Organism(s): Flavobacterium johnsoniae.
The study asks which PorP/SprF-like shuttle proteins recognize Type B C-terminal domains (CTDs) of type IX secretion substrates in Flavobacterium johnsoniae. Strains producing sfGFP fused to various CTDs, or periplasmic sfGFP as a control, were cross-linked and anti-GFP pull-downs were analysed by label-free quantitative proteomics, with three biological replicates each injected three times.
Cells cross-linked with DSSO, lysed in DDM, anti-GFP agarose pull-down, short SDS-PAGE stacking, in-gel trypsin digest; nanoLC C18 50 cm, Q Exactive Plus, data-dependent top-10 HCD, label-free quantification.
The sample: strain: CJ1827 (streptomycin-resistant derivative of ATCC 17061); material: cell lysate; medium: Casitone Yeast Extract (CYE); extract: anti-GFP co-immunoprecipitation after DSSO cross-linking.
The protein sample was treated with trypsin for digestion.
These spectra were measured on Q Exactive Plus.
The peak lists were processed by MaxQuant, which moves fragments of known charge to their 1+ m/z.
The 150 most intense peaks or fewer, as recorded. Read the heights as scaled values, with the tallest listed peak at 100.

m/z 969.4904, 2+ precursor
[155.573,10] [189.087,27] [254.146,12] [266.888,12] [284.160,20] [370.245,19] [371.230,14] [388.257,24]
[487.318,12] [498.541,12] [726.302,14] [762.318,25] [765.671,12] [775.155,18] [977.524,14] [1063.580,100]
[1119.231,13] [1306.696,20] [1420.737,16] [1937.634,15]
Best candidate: STLDTDEISFDNLVQLK, 0.90
Modified residues: none
Chemical formula: C84H136N20O32
Share of listed intensity explained: 60%
Protein's organism: Flavobacterium johnsoniae
Observed mass: 1936.966 Da
Cleavage: one end was not made by the enzyme
Labelled peaks: b2 189.087 | b3-H2O 284.160 | y3-H2O 370.245 | y3-NH3 371.230 | y3 388.257 | b7 762.318 | y9 1063.580 | y12 1420.737